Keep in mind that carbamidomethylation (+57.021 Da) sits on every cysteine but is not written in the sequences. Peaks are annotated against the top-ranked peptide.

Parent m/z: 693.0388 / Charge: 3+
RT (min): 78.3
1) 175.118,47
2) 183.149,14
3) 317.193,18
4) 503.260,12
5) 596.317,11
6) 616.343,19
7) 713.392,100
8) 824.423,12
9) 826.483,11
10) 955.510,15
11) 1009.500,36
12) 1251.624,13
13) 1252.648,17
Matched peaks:
y1: 175.118
y3: 317.193
y5: 503.260
y6: 616.343
y7: 713.392
y8: 826.483
y9: 955.510
b6: 596.317
b8: 824.423
b10: 1009.500
b12: 1251.624
Rank 1: VRPDAGVEQGLELPLADAAR
How sure: confident
Modifications: none | Elemental formula: C89H149N27O30 | Calculated mass: 2076.0964 Da | Cleavages seen: 10 of 19 | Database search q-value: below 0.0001 | Neutral mass: 2076.095 Da | Stretches of unproven order: V1-G6, V7-E8, Q9-G10, A16-D17

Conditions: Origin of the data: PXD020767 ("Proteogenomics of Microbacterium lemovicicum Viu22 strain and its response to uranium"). In terms of species, the sample is from Microbacterium sp. LEw-1055. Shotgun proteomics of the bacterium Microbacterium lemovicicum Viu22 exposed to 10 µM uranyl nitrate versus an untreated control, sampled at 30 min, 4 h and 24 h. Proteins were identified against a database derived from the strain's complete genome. Sample details: strain: Viu22. Cleaved with trypsin. These spectra were measured on Q Exactive HF.